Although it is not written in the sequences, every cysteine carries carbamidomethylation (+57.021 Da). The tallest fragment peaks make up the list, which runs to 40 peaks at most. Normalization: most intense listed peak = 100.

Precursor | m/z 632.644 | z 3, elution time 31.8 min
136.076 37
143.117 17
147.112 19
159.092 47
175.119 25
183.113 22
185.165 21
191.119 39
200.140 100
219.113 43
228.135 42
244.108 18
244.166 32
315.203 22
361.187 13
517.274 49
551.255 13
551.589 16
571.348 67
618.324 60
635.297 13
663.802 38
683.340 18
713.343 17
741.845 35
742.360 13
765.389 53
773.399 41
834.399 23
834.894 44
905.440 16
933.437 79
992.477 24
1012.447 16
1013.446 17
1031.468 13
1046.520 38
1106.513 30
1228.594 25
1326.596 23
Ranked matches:
1) AGVWGVGYNSDMTKDAPK [fairly high]
PTMs: none | Theoretical neutral mass: 1894.8883 Da | Explained intensity: 47% | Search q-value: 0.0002 | From protein: Basic membrane protein (ANACAC_00400, B0MA26) | Precursor neutral mass: 1894.910 Da
Annotation: 136.076: imm. Y, 147.112: y1, 159.092: imm. W, 200.140: a3, 228.135: b3, 244.108: WG internal, 244.166: y2, 315.203: y3, 635.297: y11^2, 663.802: y12^2, 713.343: y13^2, 741.845: y14^2, 773.399: y7-NH3, 834.894: y15^2, 905.440: y8, 992.477: y9, 1106.513: y10, 1326.596: y12

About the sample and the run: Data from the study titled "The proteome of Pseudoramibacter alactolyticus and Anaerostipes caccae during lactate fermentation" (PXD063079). Species listed for the study: Anaerostipes caccae and Pseudoramibacter alactolyticus. The sample was digested using trypsin. Instrument: Q Exactive, HCD.